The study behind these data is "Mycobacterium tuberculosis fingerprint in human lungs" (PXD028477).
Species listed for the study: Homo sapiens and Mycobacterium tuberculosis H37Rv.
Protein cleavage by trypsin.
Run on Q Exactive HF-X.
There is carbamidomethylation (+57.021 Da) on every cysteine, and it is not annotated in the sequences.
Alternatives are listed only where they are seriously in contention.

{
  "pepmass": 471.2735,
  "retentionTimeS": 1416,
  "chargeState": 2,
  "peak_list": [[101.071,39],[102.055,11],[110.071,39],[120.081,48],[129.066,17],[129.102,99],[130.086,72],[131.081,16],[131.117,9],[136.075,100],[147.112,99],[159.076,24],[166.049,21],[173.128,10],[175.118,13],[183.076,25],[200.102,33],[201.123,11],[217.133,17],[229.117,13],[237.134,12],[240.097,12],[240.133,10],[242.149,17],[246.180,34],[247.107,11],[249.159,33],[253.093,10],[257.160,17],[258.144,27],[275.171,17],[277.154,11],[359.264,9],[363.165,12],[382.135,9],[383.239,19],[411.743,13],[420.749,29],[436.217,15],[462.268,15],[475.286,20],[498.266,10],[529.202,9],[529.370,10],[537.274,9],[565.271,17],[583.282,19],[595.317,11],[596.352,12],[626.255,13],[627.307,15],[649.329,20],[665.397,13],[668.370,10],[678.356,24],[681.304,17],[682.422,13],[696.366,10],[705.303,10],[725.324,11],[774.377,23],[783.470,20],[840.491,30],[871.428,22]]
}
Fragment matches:
imm. H 110.071
y1-H2O 129.102
y1-NH3 130.086
a2 131.081
y1 147.112
b2 159.076
y2 246.180
y3 359.264
y8-H2O++ 411.743
y8++ 420.749
parent-H2O++ 462.268
y5 529.370
b6-H2O 565.271
b6 583.282
y6-NH3 665.397
a7 668.370
b7-H2O 678.356
y6 682.422
b7 696.366
y7 783.470
y8 840.491
Interpretation: TGTH(+15.99)GLLVK - high
Matched intensity: 43%
Backbone bonds with an ion: 7 of 8
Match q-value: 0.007
Order not fixed by the main ion series: G5-L6